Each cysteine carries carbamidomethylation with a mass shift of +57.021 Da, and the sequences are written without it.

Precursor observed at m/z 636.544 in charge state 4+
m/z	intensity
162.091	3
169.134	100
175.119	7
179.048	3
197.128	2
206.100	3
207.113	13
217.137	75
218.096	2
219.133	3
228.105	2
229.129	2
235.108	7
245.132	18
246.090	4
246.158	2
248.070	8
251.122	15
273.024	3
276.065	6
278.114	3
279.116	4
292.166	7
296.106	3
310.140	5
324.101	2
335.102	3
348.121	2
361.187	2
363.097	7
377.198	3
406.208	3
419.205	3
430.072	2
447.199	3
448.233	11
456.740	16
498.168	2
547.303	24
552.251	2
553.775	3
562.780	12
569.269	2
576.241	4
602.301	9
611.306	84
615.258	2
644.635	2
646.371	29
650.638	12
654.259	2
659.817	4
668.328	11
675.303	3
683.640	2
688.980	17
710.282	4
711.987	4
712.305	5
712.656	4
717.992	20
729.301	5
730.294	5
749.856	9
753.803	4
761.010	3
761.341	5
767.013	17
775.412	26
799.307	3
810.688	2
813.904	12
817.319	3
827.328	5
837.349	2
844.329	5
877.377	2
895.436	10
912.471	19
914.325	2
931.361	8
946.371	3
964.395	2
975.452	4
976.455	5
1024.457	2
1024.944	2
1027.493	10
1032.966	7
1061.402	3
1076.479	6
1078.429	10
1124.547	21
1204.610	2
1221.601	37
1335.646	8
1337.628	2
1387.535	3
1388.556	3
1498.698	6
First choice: LMFSN[+0.9840]CYKYNPPDHEVVAMAR
Posterior probability: 99%
Formula: C112H167N29O33S3; Monoisotopic mass: 2542.1443 Da; Bonds covered: 20 of 20
Peak assignments: 611.306 y11^2, 217.137 a2, 1221.601 y11, 646.371 y6, 775.412 y7, 547.303 y5, 1124.547 y10, 717.992 y18^3, 912.471 y8, 245.132 b2, 688.980 y17^3, 767.013 y19^3, 456.740 y8^2, 251.122 internal MF-CO, 207.113 internal FS-CO, 650.638 y16^3, 562.780 y10^2, 813.904 y14^2, 448.233 y4, 668.328 y12^2, 895.436 y15^2, 1027.493 y9, 749.856 y13^2, 602.301 y11-H2O^2, 248.070 internal N[+0.9840]C-CO, 1335.646 y12, 175.119 y1, 363.097 internal SN[+0.9840]C, 235.108 internal FS, 1032.966 y17^2, 292.166 internal YK, 276.065 internal N[+0.9840]C, 1076.479 y18^2, 1498.698 y13, 310.140 internal PPD, 659.817 y12-NH3^2, 576.241 internal PPDHE, 975.452 y16^2, 279.116 internal MF, 377.198 y3, 296.106 internal CY-CO, 278.114 internal YN, 406.208 internal KYN, 553.775 y10-H2O^2, 447.199 internal PPDH, 810.688 y20^3, 615.258 internal CYKY, 1024.457 y17-NH3^2, 246.158 y2, 569.269 internal YKYN, 324.101 internal CY, 229.129 y2-NH3

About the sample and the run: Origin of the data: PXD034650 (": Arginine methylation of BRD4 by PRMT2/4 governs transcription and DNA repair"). Organism of origin: Homo sapiens. Experimental condition: strain: HEK293T; material: Myc-BRD4 immunoprecipitate gel band; genotype: overexpression of Myc-BRD4. Cleavage enzyme: trypsin. How were the spectra acquired? On Orbitrap Fusion Lumos, using HCD.